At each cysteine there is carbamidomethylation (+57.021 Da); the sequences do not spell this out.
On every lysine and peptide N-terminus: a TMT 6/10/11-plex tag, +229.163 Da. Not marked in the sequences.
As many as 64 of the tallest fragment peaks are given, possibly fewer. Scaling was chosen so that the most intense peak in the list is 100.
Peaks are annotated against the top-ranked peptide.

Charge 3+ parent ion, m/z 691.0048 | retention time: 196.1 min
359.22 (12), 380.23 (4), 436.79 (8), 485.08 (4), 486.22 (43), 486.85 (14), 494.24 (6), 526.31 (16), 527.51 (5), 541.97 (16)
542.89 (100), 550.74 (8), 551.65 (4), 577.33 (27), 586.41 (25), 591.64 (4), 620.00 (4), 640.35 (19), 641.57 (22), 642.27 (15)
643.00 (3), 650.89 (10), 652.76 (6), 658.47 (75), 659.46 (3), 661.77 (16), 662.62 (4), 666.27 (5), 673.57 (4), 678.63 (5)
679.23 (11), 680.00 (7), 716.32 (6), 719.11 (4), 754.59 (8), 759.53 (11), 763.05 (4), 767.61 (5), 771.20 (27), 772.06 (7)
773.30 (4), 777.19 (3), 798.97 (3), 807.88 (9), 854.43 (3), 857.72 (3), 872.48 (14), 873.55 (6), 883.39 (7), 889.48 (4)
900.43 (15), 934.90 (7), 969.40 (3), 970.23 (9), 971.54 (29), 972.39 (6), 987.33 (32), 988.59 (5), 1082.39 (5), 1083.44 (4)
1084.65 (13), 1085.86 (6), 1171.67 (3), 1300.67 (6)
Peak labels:
359.22	y3
436.79	b6^2+
494.24	y8^2+
526.31	y4
541.97	y9-H2O^2+
542.89	b8^2+
550.74	y9^2+
577.33	b9-H2O^2+
586.41	b9^2+
640.35	y5
650.89	b10^2+
658.47	precursor-H3PO4^3+
759.53	b5
771.20	y6
772.06	y6 M+1
807.88	b13-H3PO4^2+
854.43	b6-H2O
872.48	b6
873.55	b6 M+1
883.39	y7-NH3
889.48	y8-H3PO4
900.43	y7
969.40	y8-H2O
971.54	b7
972.39	b7 M+1
987.33	y8
1084.65	b8
1171.67	b9
1300.67	b10
Candidates:
- TGLEELVLSEMNS[Phospho]PSR - near certain, 98%
PTMs: phosphorylation on S13
Elemental formula: C81[13C]4H145N21[15N]O33PS
Explained intensity: 67%
Backbone bonds with an ion: 9 of 15
Source protein: GRIP1-associated protein 1 (Gripap1, Q8VD04)
Species: Mus musculus
Neutral mass: 2069.993 Da
Order not fixed by the main ion series: T1-E5, P14-R16

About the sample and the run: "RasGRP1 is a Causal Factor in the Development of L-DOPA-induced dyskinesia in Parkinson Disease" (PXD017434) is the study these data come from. The sample originates from Mus musculus. Striatum lysed in RIPA, acetone precipitated, reduced/alkylated, trypsin digested, TMT labelled and pooled; phosphopeptides enriched with Fe-NTA; nanoLC on PepMap C18 (240 min gradient), Orbitrap Fusion SPS-MS3. Sample conditions: material: striatum; treatment: L-DOPA; extract: phosphopeptide enrichment (Fe-NTA). Digestion: trypsin. MS2 spectra: CID, acquired on Orbitrap Fusion. Fragment tolerance: 0.5 m/z.